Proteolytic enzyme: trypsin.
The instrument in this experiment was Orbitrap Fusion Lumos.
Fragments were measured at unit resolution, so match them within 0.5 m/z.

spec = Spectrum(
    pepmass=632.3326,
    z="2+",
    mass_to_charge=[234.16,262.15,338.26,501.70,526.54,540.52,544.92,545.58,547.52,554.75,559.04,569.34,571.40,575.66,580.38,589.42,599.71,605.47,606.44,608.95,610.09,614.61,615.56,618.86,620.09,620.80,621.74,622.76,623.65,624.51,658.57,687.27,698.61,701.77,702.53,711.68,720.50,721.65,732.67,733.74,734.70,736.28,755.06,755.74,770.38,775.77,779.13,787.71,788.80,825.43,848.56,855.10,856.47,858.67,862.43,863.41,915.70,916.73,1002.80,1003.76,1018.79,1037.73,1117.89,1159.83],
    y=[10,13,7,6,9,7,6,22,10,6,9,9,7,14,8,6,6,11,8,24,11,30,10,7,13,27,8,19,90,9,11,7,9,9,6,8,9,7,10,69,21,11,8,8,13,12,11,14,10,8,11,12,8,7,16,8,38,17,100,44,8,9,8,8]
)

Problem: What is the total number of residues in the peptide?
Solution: 12 residues long.

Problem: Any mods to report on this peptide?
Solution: No modifications to list.

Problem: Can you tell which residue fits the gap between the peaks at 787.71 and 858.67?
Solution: A difference of 70.96 is observed; it matches alanine (A), residue mass 71.04.

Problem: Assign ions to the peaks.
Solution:
545.58  y5
658.57  y6 +L
787.71  y7 +E
858.67  y8 +A
915.70  y9 +G
1002.80  y10 +S
575.66  y11²⁺ +F
262.15  b2 +NF
848.56  b8
1018.79  b10 +GL
1117.89  b11 +V
589.42  b6-NH3
234.16  a2
623.65  precursor-H2O²⁺
916.73  y9 isotope
1003.76  y10 isotope

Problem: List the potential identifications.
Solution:
- NFSGAELEGLVK (99%)